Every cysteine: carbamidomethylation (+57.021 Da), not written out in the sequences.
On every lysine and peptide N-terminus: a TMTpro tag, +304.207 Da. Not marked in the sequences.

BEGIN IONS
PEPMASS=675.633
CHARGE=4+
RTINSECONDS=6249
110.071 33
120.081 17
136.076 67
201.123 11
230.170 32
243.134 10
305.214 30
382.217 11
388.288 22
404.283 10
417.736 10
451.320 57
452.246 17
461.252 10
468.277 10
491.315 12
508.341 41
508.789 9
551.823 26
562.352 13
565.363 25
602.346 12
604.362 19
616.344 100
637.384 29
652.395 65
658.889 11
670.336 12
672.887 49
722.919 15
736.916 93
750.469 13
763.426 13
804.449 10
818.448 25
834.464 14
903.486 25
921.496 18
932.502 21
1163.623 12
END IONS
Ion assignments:
* 451.320 = y1 +K
* 565.363 = y2 +N
* 652.395 = y3 +S
* 468.277 = b1 +Y
* 670.336 = b3 +SD
* 551.823 = b4++ +K
* 616.344 = b5++ +E
* 672.887 = b6++ +L
* 736.916 = b7++ +Q
* 818.448 = b8++ +Y
* 932.502 = b10++ +ID
* 201.123 = int IS
* 243.134 = int EL
* 562.352 = int KE
* 136.076 = imm(Y)
* 305.214 = whole tag
Assignment: YSDKELQYIDAISNK (near certain, 99%)
PTMs: only the fixed ones | Calculated monoisotopic mass: 2698.4999 Da | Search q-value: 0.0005

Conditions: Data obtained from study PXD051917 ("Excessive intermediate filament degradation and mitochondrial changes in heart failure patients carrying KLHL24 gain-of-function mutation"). The sample derives from Homo sapiens. Protein cleavage by trypsin. Fragmentation was carried out by HCD, with Orbitrap Exploris 480 as the instrument.